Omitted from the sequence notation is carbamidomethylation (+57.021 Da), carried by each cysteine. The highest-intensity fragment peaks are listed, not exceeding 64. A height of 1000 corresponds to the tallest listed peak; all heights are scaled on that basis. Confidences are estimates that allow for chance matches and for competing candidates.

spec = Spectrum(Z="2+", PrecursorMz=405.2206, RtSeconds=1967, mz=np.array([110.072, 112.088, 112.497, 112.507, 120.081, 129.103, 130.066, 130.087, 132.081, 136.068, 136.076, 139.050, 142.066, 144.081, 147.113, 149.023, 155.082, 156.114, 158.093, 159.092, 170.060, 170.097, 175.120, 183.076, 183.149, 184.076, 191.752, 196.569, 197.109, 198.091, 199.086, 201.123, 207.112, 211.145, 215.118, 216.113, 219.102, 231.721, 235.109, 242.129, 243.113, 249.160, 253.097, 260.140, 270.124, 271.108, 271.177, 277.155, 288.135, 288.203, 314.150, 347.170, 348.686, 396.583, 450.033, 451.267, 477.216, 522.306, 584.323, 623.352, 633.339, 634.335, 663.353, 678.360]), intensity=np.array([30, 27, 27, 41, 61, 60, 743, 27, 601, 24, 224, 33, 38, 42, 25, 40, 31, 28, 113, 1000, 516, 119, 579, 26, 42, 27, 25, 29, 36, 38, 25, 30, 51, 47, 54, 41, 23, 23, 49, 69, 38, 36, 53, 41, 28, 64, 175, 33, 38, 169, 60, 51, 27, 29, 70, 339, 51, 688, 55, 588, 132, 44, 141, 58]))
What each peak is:
175.120  y1
288.203  y2
451.267  y3
522.306  y4
623.352  y5
288.135  b2
158.093  y1-NH3
271.177  y2-NH3
270.124  b2-H2O
260.140  a2
207.112  int. AY-CO
235.109  int. AY
249.160  int. YL-CO
277.155  int. YL
112.088  imm R-NH3
136.076  imm Y
159.092  imm W
Potential peptides:
- WTAYLR (confidence 99%)
Modified residues: none | Elemental formula: C39H56N10O9 | Precursor mass error: +4.3 ppm | Matched intensity: 52% | Bonds covered: 5 of 5 | Measured neutral mass: 808.427 Da

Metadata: Organism of origin: Homo sapiens. Fragmentation technique: HCD.